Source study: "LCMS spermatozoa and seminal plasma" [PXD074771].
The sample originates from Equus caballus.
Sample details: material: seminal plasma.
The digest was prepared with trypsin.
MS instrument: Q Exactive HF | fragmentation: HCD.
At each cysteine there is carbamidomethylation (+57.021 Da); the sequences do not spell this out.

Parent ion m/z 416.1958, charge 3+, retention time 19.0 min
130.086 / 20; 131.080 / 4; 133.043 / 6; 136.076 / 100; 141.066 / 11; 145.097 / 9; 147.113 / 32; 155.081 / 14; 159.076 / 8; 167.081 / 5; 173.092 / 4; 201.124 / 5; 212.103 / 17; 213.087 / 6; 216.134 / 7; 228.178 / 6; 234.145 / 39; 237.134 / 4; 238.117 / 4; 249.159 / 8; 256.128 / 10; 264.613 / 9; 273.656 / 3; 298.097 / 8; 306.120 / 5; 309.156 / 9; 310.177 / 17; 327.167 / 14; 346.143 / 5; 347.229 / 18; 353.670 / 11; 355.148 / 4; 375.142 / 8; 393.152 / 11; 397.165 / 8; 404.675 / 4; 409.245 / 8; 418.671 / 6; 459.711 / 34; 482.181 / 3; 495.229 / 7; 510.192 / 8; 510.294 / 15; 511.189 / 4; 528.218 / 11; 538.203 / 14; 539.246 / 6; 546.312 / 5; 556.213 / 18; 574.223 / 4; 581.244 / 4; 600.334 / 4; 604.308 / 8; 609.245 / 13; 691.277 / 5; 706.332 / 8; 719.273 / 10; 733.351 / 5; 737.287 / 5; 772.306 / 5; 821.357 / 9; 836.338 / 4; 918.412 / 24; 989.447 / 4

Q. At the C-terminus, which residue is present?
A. K = lysine.

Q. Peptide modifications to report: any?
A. The answer is no.

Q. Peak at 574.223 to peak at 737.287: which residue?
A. The residue mass of tyrosine (Y) is 163.063, which matches the gap of 163.064.

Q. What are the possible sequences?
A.
1. EGHSYYYISK [very high]

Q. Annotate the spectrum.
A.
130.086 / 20 y1-NH3; 131.080 / 4 none; 133.043 / 6 none; 136.076 / 100 immonium Y; 141.066 / 11 none; 145.097 / 9 none; 147.113 / 32 y1; 155.081 / 14 none; 159.076 / 8 a2; 167.081 / 5 none; 173.092 / 4 none; 201.124 / 5 internal IS; 212.103 / 17 none; 213.087 / 6 none; 216.134 / 7 y2-H2O; 228.178 / 6 none; 234.145 / 39 y2; 237.134 / 4 none; 238.117 / 4 none; 249.159 / 8 none; 256.128 / 10 none; 264.613 / 9 none; 273.656 / 3 none; 298.097 / 8 none; 306.120 / 5 b3-H2O; 309.156 / 9 none; 310.177 / 17 none; 327.167 / 14 none; 346.143 / 5 none; 347.229 / 18 y3; 353.670 / 11 none; 355.148 / 4 none; 375.142 / 8 none; 393.152 / 11 b4-H2O; 397.165 / 8 none; 404.675 / 4 none; 409.245 / 8 none; 418.671 / 6 none; 459.711 / 34 none; 482.181 / 3 none; 495.229 / 7 none; 510.192 / 8 none; 510.294 / 15 y4; 511.189 / 4 none; 528.218 / 11 none; 538.203 / 14 none; 539.246 / 6 none; 546.312 / 5 none; 556.213 / 18 b5-H2O; 574.223 / 4 b5; 581.244 / 4 none; 600.334 / 4 none; 604.308 / 8 none; 609.245 / 13 none; 691.277 / 5 none; 706.332 / 8 none; 719.273 / 10 b6-H2O; 733.351 / 5 none; 737.287 / 5 b6; 772.306 / 5 none; 821.357 / 9 none; 836.338 / 4 none; 918.412 / 24 none; 989.447 / 4 none

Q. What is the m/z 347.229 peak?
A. What appears at m/z 347.229 is y3, namely the last 3 residues (ISK), charge 1+.

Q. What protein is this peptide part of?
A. Ephrin-A1 (EFNA1, F6WFS0), residues 122 to 131.

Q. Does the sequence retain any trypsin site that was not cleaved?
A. No site was missed.

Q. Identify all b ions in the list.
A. b5 and b6.